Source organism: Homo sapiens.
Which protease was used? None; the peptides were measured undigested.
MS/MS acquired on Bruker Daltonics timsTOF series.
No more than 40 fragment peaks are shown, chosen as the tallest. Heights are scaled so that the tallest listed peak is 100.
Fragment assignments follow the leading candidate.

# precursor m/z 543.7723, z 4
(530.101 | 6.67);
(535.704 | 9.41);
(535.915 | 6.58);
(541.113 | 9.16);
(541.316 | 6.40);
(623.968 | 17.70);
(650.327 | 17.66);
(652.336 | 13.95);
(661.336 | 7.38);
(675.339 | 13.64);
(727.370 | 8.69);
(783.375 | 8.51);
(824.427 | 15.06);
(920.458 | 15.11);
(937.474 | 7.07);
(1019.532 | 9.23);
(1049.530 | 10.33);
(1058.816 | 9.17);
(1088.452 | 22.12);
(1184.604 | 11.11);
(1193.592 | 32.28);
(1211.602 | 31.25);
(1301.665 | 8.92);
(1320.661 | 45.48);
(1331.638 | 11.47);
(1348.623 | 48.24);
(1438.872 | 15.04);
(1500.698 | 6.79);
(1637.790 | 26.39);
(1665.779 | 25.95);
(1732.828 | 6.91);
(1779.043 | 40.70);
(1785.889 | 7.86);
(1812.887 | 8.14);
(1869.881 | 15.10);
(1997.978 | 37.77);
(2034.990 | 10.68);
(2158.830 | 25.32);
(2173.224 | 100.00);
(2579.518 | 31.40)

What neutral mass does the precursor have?
2171.060 Da, where the mass equals 4 times (m/z − 1.00728).

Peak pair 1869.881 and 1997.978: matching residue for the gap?
The gap amounts to 128.097; the matching residue is lysine (K) at residue mass 128.095.

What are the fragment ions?
b15^3 = 623.968, internal-PGYFGK = 650.327, y12-18^2 = 675.339, y7 = 727.370, y8 = 824.427, b7 = 920.458, b9-18 = 1193.592, b9 = 1211.602, a10 = 1320.661, b10-17 = 1331.638, b10 = 1348.623, a13 = 1637.790, b13 = 1665.779, b14 = 1812.887, b15 = 1869.881, b16 = 1997.978, y17 = 2034.990

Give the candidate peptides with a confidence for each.
HHRINFDKYHPGYFGKVG - almost certain, 99%

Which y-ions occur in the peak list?
y7, y8 and y17.

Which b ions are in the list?
b7, b9, b10, b13, b14, b15 and b16.

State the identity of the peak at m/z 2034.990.
The ion y17 accounts for m/z 2034.990: the last 17 residues (HRINFDKYHPGYFGKVG), charge 1+.